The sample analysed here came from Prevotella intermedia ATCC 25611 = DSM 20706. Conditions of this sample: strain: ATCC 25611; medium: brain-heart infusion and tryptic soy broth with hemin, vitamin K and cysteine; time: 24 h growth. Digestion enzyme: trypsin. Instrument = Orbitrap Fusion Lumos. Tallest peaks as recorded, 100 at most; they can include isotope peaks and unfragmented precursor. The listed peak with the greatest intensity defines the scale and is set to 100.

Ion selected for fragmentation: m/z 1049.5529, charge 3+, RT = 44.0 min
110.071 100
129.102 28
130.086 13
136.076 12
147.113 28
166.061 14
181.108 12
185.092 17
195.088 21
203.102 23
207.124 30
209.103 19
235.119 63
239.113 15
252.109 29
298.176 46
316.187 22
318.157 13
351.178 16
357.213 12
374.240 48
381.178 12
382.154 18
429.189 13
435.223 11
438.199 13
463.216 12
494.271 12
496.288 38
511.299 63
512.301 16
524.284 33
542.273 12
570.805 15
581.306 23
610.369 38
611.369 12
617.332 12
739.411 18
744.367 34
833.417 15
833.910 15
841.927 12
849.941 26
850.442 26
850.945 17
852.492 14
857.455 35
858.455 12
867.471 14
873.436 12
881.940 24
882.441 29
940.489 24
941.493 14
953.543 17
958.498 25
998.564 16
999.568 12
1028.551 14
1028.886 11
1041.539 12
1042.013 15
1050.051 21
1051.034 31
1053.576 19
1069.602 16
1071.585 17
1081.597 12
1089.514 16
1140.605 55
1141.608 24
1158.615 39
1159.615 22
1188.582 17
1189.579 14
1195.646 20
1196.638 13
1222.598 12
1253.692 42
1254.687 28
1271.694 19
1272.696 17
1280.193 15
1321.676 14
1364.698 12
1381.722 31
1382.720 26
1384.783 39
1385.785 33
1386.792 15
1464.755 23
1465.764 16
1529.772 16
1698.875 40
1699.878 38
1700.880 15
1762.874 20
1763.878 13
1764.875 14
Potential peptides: {"TTIAHGYLTLSLLPHM(+15.99)WNQTIEVHNLK": 0.99}
Modifications: oxidation on M16
Formula: C143H224N38O40S
Precursor mass error: -0.4 ppm
Explained intensity: 81%
Precursor neutral mass: 3145.637 Da
Assignments: 147.113 -> y1, 374.240 -> y3, 511.299 -> y4, 610.369 -> y5, 739.411 -> y6, 852.492 -> y7, 953.543 -> y8, 1081.597 -> y9, 1195.646 -> y10, 1381.722 -> y11, 833.417 -> y13^2, 1762.874 -> y14, 881.940 -> y14^2, 203.102 -> b2, 316.187 -> b3, 524.284 -> b5, 581.306 -> b6, 744.367 -> b7, 857.455 -> b8, 958.498 -> b9, 1071.585 -> b10, 1158.615 -> b11, 1271.694 -> b12, 1384.783 -> b13, 129.102 -> y1-H2O, 130.086 -> y1-NH3, 357.213 -> y3-NH3, 494.271 -> y4-NH3, 1364.698 -> y11-NH3, 1464.755 -> y12-CH4SO, 1698.875 -> y14-CH4SO, 849.941 -> y14-CH4SO^2, 185.092 -> b2-H2O, 298.176 -> b3-H2O, 940.489 -> b9-H2O, 1053.576 -> b10-H2O, 1140.605 -> b11-H2O, 570.805 -> b11-H2O^2, 1253.692 -> b12-H2O, 496.288 -> a5, 181.108 -> internal AH-CO, 195.088 -> internal HG, 207.124 -> internal PH-CO, 209.103 -> internal AH, 235.119 -> internal PH, 252.109 -> internal HN, 351.178 -> internal VHN, 382.154 -> internal PHM(+15.99), 429.189 -> internal WNQ, 435.223 -> internal GYLT, 110.071 -> immonium H, 136.076 -> immonium Y, 512.301 -> y4 iso1, 611.369 -> y5 iso1, 850.442 -> y14-CH4SO^2 iso1, 850.945 -> y14-CH4SO^2 iso2, 858.455 -> b8 iso1, 882.441 -> y14^2 iso1, 941.493 -> b9-H2O iso1, 1141.608 -> b11-H2O iso1, 1159.615 -> b11 iso1, 1254.687 -> b12-H2O iso1, 1272.696 -> b12 iso1, 1382.720 -> y11 iso1, 1385.785 -> b13 iso1, 1386.792 -> b13 iso2, 1465.764 -> y12-CH4SO iso1, 1699.878 -> y14-CH4SO iso1, 1700.880 -> y14-CH4SO iso2, 1763.878 -> y14 iso1, 1764.875 -> y14 iso2